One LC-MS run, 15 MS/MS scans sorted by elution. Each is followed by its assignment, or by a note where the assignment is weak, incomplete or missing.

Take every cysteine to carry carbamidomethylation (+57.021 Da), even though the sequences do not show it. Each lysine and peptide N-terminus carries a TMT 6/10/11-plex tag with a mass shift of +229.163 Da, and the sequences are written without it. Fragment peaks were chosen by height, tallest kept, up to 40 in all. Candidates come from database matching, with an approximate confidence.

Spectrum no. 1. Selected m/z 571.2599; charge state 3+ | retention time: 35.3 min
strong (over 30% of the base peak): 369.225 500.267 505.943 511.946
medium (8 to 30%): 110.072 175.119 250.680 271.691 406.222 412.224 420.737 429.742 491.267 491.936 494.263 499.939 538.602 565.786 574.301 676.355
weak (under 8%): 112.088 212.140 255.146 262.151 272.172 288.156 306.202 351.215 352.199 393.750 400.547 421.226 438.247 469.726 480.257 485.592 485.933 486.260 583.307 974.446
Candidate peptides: {"RRS[+79.9663]GGDTHS[+79.9663]PPR": "99%"}
Organism: Mus musculus; Precursor neutral mass: 1710.758 Da
Identified fragments: {"175.12": "y1", "272.17": "y2", "369.23": "y3", "271.69": "b2^2", "469.73": "b6^2", "255.15": "y2-NH3", "351.22": "y3-H2O", "352.20": "y3-NH3", "438.25": "y4-H3PO4", "288.16": "y5-H3PO4^2", "676.36": "y6-H3PO4", "306.20": "b3-H3PO4^2", "420.74": "b6-H3PO4^2", "538.60": "prec-H3PO4^3", "110.07": "Imm-H", "112.09": "Imm-R-NH3"}

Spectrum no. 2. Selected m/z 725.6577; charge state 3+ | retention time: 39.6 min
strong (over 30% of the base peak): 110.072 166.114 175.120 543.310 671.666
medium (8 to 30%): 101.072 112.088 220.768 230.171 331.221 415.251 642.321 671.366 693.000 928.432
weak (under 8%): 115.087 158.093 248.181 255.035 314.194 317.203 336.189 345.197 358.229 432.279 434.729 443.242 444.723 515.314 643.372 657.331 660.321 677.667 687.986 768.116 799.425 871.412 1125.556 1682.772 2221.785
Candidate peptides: {"GAGQQQS[+79.9663]QEMM[+15.9949]EVDRR": "55%", "GAGQQQS[+79.9663]QEM[+15.9949]MEVDRR": "45%"}
Organism: Mus musculus; Precursor neutral mass: 2173.951 Da
Identified fragments, assuming the first: {"175.12": "y1", "331.22": "y2", "166.11": "y2^2", "358.23": "b2", "415.25": "b3", "543.31": "b4", "671.37": "b5", "799.43": "b6", "158.09": "y1-NH3", "314.19": "y2-NH3", "657.33": "y5-NH3", "1125.56": "b9-H3PO4", "515.31": "a4", "643.37": "a5", "693.00": "prec-H3PO4^3", "101.07": "Imm-Q", "112.09": "Imm-R-NH3", "230.17": "tag ion"}

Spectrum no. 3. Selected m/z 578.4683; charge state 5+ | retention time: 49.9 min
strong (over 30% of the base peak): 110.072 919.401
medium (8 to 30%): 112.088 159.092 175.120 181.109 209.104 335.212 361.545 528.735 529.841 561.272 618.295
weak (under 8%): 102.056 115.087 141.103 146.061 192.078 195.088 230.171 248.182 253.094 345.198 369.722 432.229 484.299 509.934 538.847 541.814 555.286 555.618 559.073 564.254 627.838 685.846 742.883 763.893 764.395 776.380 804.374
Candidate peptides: {"DSEGWDHAHGGGTGDTSRS[+79.9663]PAGLRR": "90%"}
Organism: Mus musculus; Precursor neutral mass: 2887.305 Da
Identified fragments: {"175.12": "y1", "335.21": "y6^2", "345.20": "b1", "432.23": "b2", "561.27": "b3", "618.30": "b4", "804.37": "b5", "919.40": "b6", "528.74": "b7^2", "564.25": "b8^2", "484.30": "y4-NH3", "369.72": "y7-H3PO4^2", "541.81": "y10-H3PO4^2", "627.84": "y12-H3PO4^2", "763.89": "y16-H3PO4^2", "776.38": "a5", "181.11": "internal HA-CO", "195.09": "internal HG", "209.10": "internal HA", "253.09": "internal DH", "102.06": "Imm-E", "110.07": "Imm-H", "112.09": "Imm-R-NH3", "159.09": "Imm-W", "230.17": "tag ion", "764.40": "y16-H3PO4^2+i"}

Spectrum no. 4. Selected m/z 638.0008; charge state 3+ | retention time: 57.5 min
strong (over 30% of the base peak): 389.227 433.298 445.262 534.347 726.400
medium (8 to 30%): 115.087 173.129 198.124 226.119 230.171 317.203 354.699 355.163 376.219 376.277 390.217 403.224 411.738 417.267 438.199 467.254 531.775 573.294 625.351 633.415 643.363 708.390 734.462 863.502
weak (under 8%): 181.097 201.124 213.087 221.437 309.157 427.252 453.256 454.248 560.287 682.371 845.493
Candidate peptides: {"SQPTT[+79.9663]PQETVTGK": "98%"}
Organism: Mus musculus; Precursor neutral mass: 1910.981 Da
Identified fragments: {"376.28": "y1", "433.30": "y2", "534.35": "y3", "633.42": "y4", "734.46": "y5", "863.50": "y6", "317.20": "b1", "445.26": "b2", "643.36": "b4", "845.49": "y6-H2O", "427.25": "b2-H2O", "625.35": "b4-H2O", "726.40": "b5-H3PO4", "417.27": "a2", "173.13": "internal TV-CO", "198.12": "internal QP-CO", "201.12": "internal TV", "226.12": "internal QP", "355.16": "internal PQE", "230.17": "tag ion"}

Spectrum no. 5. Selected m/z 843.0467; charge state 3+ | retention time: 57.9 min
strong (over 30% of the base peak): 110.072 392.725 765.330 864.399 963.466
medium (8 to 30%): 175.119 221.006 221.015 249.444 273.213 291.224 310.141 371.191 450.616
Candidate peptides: {"TSDLS[+79.9663]PEGSPM[+15.9949]HVVCSQQSR": "30%", "TS[+79.9663]DLSPEGSPM[+15.9949]HVVCSQQSR": "15%", "T[+79.9663]SDLSPEGSPM[+15.9949]HVVCSQQSR": "5%", "anything else": "50%"}
Precursor neutral mass: 2526.118 Da
Identified fragments, assuming the first: {"175.12": "y1", "765.33": "y6", "864.40": "y7", "963.47": "y8", "110.07": "Imm-H"}

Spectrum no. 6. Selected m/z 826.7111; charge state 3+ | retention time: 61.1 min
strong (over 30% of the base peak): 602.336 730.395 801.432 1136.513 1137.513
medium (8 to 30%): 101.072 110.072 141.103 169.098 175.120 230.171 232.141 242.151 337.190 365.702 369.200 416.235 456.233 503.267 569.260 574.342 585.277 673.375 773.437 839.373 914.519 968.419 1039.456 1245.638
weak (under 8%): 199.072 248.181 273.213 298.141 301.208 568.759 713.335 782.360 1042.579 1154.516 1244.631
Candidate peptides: {"ADSVAGAIQSDPAEGS[+79.9663]QESHGR": "99%"}
Organism: Mus musculus; Precursor neutral mass: 2477.111 Da
Identified fragments: {"175.12": "y1", "232.14": "y2", "369.20": "y3", "456.23": "y4", "585.28": "y5", "713.34": "y6", "301.21": "b1", "416.24": "b2", "503.27": "b3", "602.34": "b4", "673.38": "b5", "730.40": "b6", "801.43": "b7", "914.52": "b8", "1042.58": "b9", "1244.63": "b11", "782.36": "y7-H3PO4", "839.37": "y8-H3PO4", "968.42": "y9-H3PO4", "1039.46": "y10-H3PO4", "1136.51": "y11-H3PO4", "568.76": "y11-H3PO4^2", "273.21": "a1", "574.34": "a4", "773.44": "a7", "141.10": "internal PA-CO", "169.10": "internal PA", "242.15": "internal IQ", "298.14": "internal PAE", "101.07": "Imm-Q", "110.07": "Imm-H", "230.17": "tag ion"}

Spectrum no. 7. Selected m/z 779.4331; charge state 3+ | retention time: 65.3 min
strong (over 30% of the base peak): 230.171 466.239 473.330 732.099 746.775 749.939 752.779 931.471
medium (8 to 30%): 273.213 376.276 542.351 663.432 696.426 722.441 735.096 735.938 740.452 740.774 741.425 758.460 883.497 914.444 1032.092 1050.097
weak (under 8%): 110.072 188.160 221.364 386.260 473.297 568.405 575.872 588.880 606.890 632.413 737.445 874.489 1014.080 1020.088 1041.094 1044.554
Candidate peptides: {"ERTEADLPKPTS[+79.9663]PK": "90%"}
Precursor neutral mass: 2335.277 Da
Identified fragments: {"376.28": "y1", "473.33": "y2", "931.47": "b6", "466.24": "b6^2", "1044.55": "b7", "749.94": "b9^2", "542.35": "y3-H3PO4", "740.45": "y5-H3PO4", "914.44": "b6-NH3", "741.43": "b9-NH3^2", "883.50": "b12-H3PO4^2", "746.78": "prec-H3PO4^3", "568.41": "internal LPK", "230.17": "tag ion"}

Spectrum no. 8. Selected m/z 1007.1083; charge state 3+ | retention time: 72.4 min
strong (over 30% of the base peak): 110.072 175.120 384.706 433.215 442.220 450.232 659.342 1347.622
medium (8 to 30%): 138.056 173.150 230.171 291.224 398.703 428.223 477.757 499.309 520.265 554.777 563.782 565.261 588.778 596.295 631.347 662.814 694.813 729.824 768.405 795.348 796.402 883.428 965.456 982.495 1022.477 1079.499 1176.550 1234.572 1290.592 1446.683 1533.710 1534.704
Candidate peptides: {"S[+79.9663]LSCHSVGSM[+15.9949]DSVGGGPGGGLTEDSSTR": "65%", "SLS[+79.9663]CHSVGSM[+15.9949]DSVGGGPGGGLTEDSSTR": "30%"}
Organism: Mus musculus; Precursor neutral mass: 3018.303 Da
Identified fragments, assuming the first: {"175.12": "y1", "450.23": "y4", "565.26": "y5", "795.35": "y7", "965.46": "y9", "1022.48": "y10", "1079.50": "y11", "1176.55": "y12", "588.78": "y12^2", "1290.59": "y14", "1347.62": "y15", "1446.68": "y16", "1533.71": "y17", "499.31": "b3-H3PO4", "659.34": "b4-H3PO4", "796.40": "b5-H3PO4", "398.70": "b5-H3PO4^2", "883.43": "b6-H3PO4", "442.22": "b6-H3PO4^2", "982.50": "b7-H3PO4", "520.27": "b8-H3PO4^2", "563.78": "b9-H3PO4^2", "694.81": "b11-H3PO4^2", "110.07": "Imm-H", "230.17": "tag ion", "1534.70": "y17+i"}

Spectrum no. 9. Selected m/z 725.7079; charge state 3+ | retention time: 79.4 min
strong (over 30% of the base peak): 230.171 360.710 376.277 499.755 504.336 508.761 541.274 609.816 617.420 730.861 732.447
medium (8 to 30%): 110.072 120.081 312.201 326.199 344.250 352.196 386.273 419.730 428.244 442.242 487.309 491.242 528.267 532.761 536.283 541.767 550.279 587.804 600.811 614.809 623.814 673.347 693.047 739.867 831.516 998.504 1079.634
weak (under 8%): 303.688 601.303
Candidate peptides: {"RQHS[+79.9663]YDTFVDLQK": "99%"}
Organism: Mus musculus; Precursor neutral mass: 2174.102 Da
Identified fragments: {"376.28": "y1", "504.34": "y2", "617.42": "y3", "732.45": "y4", "831.52": "y5", "1079.63": "y7", "386.27": "b1", "326.20": "b3^2", "487.31": "y2-NH3", "360.71": "b4-H3PO4^2", "442.24": "b5-H3PO4^2", "998.50": "b6-H3PO4", "499.76": "b6-H3PO4^2", "550.28": "b7-H3PO4^2", "623.81": "b8-H3PO4^2", "673.35": "b9-H3PO4^2", "730.86": "b10-H3PO4^2", "693.05": "prec-H3PO4^3", "110.07": "Imm-H", "120.08": "Imm-F", "230.17": "tag ion"}

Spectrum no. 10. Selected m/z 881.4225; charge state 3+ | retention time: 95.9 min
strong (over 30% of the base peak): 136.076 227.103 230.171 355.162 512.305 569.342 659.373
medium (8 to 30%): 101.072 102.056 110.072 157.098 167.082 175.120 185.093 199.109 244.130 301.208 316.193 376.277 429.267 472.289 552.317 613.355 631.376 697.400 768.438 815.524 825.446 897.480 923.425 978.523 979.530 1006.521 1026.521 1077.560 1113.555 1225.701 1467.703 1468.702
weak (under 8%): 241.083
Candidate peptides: {"AQT[+79.9663]FPSYAPEQSEEAQPPLSR": "98%"}
Organism: Mus musculus; Precursor neutral mass: 2641.246 Da
Identified fragments: {"175.12": "y1", "472.29": "y4", "569.34": "y5", "697.40": "y6", "768.44": "y7", "897.48": "y8", "1026.52": "y9", "1113.56": "y10", "1467.70": "y13", "301.21": "b1", "429.27": "b2", "552.32": "y5-NH3", "512.31": "b3-H3PO4", "659.37": "b4-H3PO4", "923.43": "b6-H2O", "1006.52": "b7-H3PO4", "1077.56": "b8-H3PO4", "157.10": "internal PS-CO", "167.08": "internal PS-H2O", "185.09": "internal PS", "199.11": "internal PE-CO", "227.10": "internal PE", "355.16": "internal PEQ", "101.07": "Imm-Q", "102.06": "Imm-E", "136.08": "Imm-Y", "230.17": "tag ion", "1468.70": "y13+i"}

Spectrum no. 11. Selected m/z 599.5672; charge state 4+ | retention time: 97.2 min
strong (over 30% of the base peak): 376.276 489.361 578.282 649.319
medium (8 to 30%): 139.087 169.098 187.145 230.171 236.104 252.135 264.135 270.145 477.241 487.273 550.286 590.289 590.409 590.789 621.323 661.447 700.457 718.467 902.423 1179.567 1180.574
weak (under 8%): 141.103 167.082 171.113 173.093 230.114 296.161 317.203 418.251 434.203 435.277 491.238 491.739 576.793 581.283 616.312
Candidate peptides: {"STCAPSS[+79.9663]PPTPATLGATIK": "60%", "STCAPS[+79.9663]SPPTPATLGATIK": "20%", "STCAPSSPPT[+79.9663]PATLGATIK": "15%"}
Organism: Mus musculus; Precursor neutral mass: 2394.240 Da
Identified fragments, assuming the first: {"376.28": "y1", "489.36": "y2", "590.41": "y3", "661.45": "y4", "718.47": "y5", "317.20": "b1", "418.25": "b2", "578.28": "b3", "649.32": "b4", "700.46": "y5-H2O", "902.42": "b7-H3PO4", "550.29": "a3", "621.32": "a4", "141.10": "internal AP-CO", "169.10": "internal AP", "171.11": "internal LG", "173.09": "internal AT", "230.11": "internal GAT", "252.14": "internal TPA-H2O", "270.15": "internal TPA", "296.16": "internal PPT", "230.17": "tag ion"}

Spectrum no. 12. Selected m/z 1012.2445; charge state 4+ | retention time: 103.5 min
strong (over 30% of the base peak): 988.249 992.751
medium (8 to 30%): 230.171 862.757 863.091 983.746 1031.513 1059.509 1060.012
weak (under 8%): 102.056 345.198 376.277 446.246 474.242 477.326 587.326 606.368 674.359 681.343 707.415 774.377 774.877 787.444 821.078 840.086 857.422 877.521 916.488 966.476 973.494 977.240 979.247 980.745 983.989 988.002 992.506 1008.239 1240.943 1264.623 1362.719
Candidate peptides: {"DELSLEDSSRGESPVTADVSRGS[+79.9663]PECVGLTETK": "80%", "DELSLEDSSRGESPVTADVS[+79.9663]RGSPECVGLTETK": "15%"}
Organism: Mus musculus; Precursor neutral mass: 4044.949 Da
Identified fragments, assuming the first: {"376.28": "y1", "477.33": "y2", "606.37": "y3", "707.42": "y4", "877.52": "y6", "1362.72": "y10", "345.20": "b1", "474.24": "b2", "587.33": "b3", "674.36": "b4", "787.44": "b5", "916.49": "b6", "1031.51": "b7", "681.34": "b10^2", "774.38": "b12^2", "966.48": "b16^2", "1059.51": "b18^2", "973.49": "y16-H3PO4^2", "446.25": "a2", "102.06": "Imm-E", "230.17": "tag ion", "774.88": "b12^2+i", "1060.01": "b18^2+i"}

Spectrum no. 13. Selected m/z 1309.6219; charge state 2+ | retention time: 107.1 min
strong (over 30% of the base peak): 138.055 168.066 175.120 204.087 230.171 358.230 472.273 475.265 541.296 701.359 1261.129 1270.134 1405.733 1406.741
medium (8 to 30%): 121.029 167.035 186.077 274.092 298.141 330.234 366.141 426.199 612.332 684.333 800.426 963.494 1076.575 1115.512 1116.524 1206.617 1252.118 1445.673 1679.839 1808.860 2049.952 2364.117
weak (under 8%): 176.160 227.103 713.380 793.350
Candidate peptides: {"QNS[+79.9663]ATESADSIEIYVPEAQTR": "98%"}
Organism: Mus musculus; Precursor neutral mass: 2617.229 Da
Identified fragments: {"175.12": "y1", "475.27": "y4", "701.36": "y6", "800.43": "y7", "963.49": "y8", "1076.58": "y9", "1405.73": "y12", "358.23": "b1", "472.27": "b2", "684.33": "y6-NH3", "541.30": "b3-H3PO4", "612.33": "b4-H3PO4", "713.38": "b5-H3PO4", "793.35": "b5-H2O", "1115.51": "b9-H3PO4", "330.23": "a1", "298.14": "internal PEA", "426.20": "internal PEAQ", "230.17": "tag ion", "1116.52": "b9-H3PO4+i", "1406.74": "y12+i"}

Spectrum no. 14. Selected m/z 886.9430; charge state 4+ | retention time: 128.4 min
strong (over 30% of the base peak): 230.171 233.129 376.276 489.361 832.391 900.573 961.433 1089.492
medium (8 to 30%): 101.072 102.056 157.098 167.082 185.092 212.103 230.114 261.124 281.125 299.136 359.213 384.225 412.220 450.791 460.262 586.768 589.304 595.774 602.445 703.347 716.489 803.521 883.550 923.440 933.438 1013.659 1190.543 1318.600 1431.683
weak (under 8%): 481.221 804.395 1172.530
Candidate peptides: {"ETENEEQTQLTQNAVS[+79.9663]CPYLPSNLLK": "85%", "ETENEEQTQLTQNAVSCPY[+79.9663]LPSNLLK": "10%"}
Organism: Mus musculus; Precursor neutral mass: 3543.743 Da
Identified fragments, assuming the first: {"376.28": "y1", "489.36": "y2", "602.45": "y3", "716.49": "y4", "803.52": "y5", "900.57": "y6", "450.79": "y6^2", "1013.66": "y7", "359.21": "b1", "460.26": "b2", "589.30": "b3", "703.35": "b4", "832.39": "b5", "961.43": "b6", "1089.49": "b7", "1190.54": "b8", "1318.60": "b9", "1431.68": "b10", "883.55": "y6-NH3", "1172.53": "b8-H2O", "804.40": "a5", "933.44": "a6", "157.10": "internal PS-CO", "167.08": "internal PS-H2O", "185.09": "internal PS", "212.10": "internal QT-H2O", "230.11": "internal QT", "233.13": "internal PY-CO", "261.12": "internal PY", "281.13": "internal PSN-H2O", "299.14": "internal PSN", "412.22": "internal LPSN", "101.07": "Imm-Q", "102.06": "Imm-E", "230.17": "tag ion"}

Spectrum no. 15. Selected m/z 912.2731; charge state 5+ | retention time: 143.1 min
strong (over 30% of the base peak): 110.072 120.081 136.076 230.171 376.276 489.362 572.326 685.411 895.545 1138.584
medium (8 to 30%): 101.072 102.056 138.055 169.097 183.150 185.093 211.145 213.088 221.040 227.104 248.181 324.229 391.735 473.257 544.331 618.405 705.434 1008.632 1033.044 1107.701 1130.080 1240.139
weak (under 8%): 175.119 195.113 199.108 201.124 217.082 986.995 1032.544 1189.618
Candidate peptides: {"ENVIPLLVTSNSDQFLTT[+79.9663]PDGDEKDITQENSELK": "35%", "ENVIPLLVTS[+79.9663]NSDQFLTTPDGDEKDITQENSELK": "20%", "ENVIPLLVTSNS[+79.9663]DQFLTTPDGDEKDITQENSELK": "15%", "ENVIPLLVT[+79.9663]SNSDQFLTTPDGDEKDITQENSELK": "10%", "anything else": "20%"}
Precursor neutral mass: 4556.329 Da
Identified fragments, assuming the first: {"376.28": "y1", "489.36": "y2", "618.41": "y3", "705.43": "y4", "1032.54": "y14^2", "1138.58": "y16^2", "473.26": "b2", "572.33": "b3", "685.41": "b4", "895.55": "b6", "1008.63": "b7", "1107.70": "b8", "1130.08": "y16-NH3^2", "544.33": "a3", "183.15": "internal IP-CO", "185.09": "internal PD-CO", "201.12": "internal VT", "211.15": "internal IP", "213.09": "internal PD", "217.08": "internal SE", "324.23": "internal IPL", "101.07": "Imm-Q", "102.06": "Imm-E", "120.08": "Imm-F", "230.17": "tag ion", "1033.04": "y14^2+i"}

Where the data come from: Taxonomy: Mus musculus. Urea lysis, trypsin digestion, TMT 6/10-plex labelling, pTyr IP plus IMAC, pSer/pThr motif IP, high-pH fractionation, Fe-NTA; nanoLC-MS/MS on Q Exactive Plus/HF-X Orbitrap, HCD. The enzyme used for digestion was trypsin. Peptide fragmentation: HCD.